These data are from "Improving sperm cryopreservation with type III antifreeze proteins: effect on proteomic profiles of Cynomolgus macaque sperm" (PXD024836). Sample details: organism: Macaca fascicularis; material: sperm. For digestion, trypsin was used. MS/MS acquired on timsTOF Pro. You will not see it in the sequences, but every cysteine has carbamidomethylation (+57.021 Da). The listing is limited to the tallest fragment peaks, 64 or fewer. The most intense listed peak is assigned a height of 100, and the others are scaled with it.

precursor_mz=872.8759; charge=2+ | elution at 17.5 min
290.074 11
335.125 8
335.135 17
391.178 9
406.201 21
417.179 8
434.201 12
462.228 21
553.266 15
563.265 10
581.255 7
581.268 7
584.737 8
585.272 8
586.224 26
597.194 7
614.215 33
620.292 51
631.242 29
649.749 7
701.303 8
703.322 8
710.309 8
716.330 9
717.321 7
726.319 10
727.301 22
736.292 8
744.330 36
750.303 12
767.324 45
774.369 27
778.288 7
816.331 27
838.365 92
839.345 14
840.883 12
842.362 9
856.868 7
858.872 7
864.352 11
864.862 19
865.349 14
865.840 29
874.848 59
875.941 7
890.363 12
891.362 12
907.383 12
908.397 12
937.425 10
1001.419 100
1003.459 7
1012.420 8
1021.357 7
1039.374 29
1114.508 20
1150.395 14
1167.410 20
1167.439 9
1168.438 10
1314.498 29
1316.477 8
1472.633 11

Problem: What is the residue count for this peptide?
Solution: A total of 15 residues.

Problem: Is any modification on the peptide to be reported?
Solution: Yes: oxidation on M9.

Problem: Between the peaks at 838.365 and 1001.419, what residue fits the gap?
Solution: Gap of 163.054 observed, consistent with residue mass 163.063 for tyrosine (Y).

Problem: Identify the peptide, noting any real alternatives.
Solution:
- ICENNLYAM[+15.9949]GTSAER	0.99

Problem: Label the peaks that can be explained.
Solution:
- 1001.42: y9
- 838.37: y8
- 620.29: y6
- 767.32: y7
- 744.33: b6
- 614.22: b5-NH3
- 631.24: b5
- 816.33: y14++
- 774.37: y8-CH4SO
- 727.30: b6-NH3
- 462.23: y4
- 1114.51: y10
- 891.36: b7-NH3 iso1
- 890.36: b7-NH3
- 750.30: y7-NH3
- 907.38: b7
- 864.35: parent-NH3++
- 726.32: b6-H2O
- 563.27: y5
- 937.43: y9-CH4SO
- 716.33: a6